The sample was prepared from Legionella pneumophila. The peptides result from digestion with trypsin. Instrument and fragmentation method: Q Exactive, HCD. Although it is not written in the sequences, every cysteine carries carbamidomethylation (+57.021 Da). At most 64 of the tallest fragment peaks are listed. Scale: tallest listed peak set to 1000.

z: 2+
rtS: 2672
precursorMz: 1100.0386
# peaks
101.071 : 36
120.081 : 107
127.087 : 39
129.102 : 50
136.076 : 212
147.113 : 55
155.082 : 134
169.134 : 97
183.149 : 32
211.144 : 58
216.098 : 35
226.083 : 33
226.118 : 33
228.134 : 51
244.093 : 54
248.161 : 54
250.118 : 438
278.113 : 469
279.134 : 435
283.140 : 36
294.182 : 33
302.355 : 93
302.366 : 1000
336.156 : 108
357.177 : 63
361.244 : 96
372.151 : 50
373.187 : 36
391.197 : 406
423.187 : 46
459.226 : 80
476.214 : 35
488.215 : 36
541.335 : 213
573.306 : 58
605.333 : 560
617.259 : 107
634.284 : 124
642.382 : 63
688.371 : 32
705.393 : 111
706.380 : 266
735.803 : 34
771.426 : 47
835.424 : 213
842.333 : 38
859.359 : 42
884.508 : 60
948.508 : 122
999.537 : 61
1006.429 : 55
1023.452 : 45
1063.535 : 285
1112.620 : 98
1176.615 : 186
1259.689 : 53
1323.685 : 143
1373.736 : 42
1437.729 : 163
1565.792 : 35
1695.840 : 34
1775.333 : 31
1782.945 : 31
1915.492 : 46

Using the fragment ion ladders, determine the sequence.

Precursor m/z 1100.0386 at 2+ works out to 2198.063 Da neutral mass.

With water plus a proton (19.018) as the starting point, the y ladder from the C-terminus reads:
y1 147.113: +128.095 = K
y2 248.161: +101.048 = T
y3 361.244: +113.083 = L/I
y5 605.333: +244.089 = a gap that may be D + E, or M(+15.99) + P (this step gives no order)
y6 706.380: +101.047 = T
y7 835.424: +129.044 = E
y8 948.508: +113.084 = L/I
y9 1063.535: +115.027 = D
y10 1176.615: +113.080 = L/I
y11 1323.685: +147.070 = F
y12 1437.729: +114.044 = N
y13 1565.792: +128.063 = Q
MH+ minus the last y ion: 633.28 = a stretch that the mass alone does not identify

b series (read from the N-terminus; start 1.007, a proton):
b2 278.113: +277.106 = a gap that may be N + Y (this step gives no order)
b3 391.197: +113.084 = L/I
b5 634.284: +243.087 = a gap that may be D + Q, or E + N, or G + W (this step gives no order)
b 1023.452: +389.168 = a stretch that the mass alone does not identify

From these steps alone: {277.106}L{243.087}QNFLDLET{244.089}LTK. L = Leu or Ile.

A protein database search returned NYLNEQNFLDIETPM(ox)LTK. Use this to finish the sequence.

277.106 = NY (calculated 277.106)
243.087 = NE (calculated 243.086)
244.089 = PM(ox) (calculated 244.088)
Calculated mass 2198.057 Da; observed 2198.063 Da.

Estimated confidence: 99%
Peak labels:
mz,ion
147.113,y1
248.161,y2
361.244,y3
605.333,y5
706.380,y6
835.424,y7
948.508,y8
1063.535,y9
1176.615,y10
1323.685,y11
1437.729,y12
1565.792,y13
278.113,b2
391.197,b3
634.284,b5
1023.452,b8
129.102,y1-18
541.335,y5-64
642.382,y6-64
688.371,y6-18
771.426,y7-64
884.508,y8-64
999.537,y9-64
1112.620,y10-64
1259.689,y11-64
1373.736,y12-64
373.187,b3-18
488.215,b4-17
617.259,b5-17
859.359,b7-17
1006.429,b8-17
250.118,a2
216.098,internal NE-28
226.083,internal NE-18
228.134,internal LN
244.093,internal NE
357.177,internal LNE
372.151,internal NEQ
459.226,internal TPM(ox)L
101.071,immonium Q
120.081,immonium F
136.076,immonium Y